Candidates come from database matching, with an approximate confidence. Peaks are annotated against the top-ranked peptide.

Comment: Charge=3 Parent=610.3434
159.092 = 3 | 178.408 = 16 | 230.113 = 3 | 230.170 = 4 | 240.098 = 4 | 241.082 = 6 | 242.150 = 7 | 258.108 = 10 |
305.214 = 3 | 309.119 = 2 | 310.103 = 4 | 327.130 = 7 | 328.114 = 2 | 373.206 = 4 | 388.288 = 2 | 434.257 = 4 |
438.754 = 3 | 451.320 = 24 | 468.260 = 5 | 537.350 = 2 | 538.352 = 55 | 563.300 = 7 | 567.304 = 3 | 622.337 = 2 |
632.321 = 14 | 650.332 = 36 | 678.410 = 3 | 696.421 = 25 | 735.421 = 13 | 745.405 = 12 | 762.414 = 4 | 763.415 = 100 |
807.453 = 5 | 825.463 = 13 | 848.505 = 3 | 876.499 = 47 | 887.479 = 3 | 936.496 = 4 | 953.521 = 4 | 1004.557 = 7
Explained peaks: 451.320: y1, 538.352: y2, 696.421: y4, 825.463: y5, 953.521: y6, 434.257: b1, 563.300: b2, 650.332: b3, 763.415: b4, 876.499: b5, 1004.557: b6, 678.410: y4-H2O, 807.453: y5-H2O, 936.496: y6-NH3, 468.260: y6-H2O(2+), 632.321: b3-H2O, 745.405: b4-H2O, 622.337: a3, 735.421: a4, 848.505: a5, 230.113: int. QE-CO, 240.098: int. QE-H2O, 242.150: int. IQ, 258.108: int. QE, 305.214: cleaved tag
Potential peptides:
1. (tmtpro)-EESLIQESASK(tmtpro) (99%)
Calculated monoisotopic mass: 1828.0075 Da | Precursor mass error: +0.5 ppm | Protein's organism: Homo sapiens | Observed mass: 1828.008 Da | Stretches of unproven order: S8-A9

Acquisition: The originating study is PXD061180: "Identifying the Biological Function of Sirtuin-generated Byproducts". Sample species: Homo sapiens. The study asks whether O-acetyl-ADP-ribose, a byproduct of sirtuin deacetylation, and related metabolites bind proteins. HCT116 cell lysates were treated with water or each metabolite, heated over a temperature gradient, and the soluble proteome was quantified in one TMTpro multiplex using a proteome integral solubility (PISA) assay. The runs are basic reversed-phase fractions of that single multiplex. Sample conditions: strain: HCT116; material: cell lysate; extract: soluble fraction after 48-58 °C heat gradient; multiplexed treatments: water control, O-acetyl-ADP-ribose, ADP-ribose, nicotinamide, NAD, AMP (1 mM each). The digesting enzyme was trypsin. How were the spectra acquired? On Orbitrap Fusion Lumos, using HCD.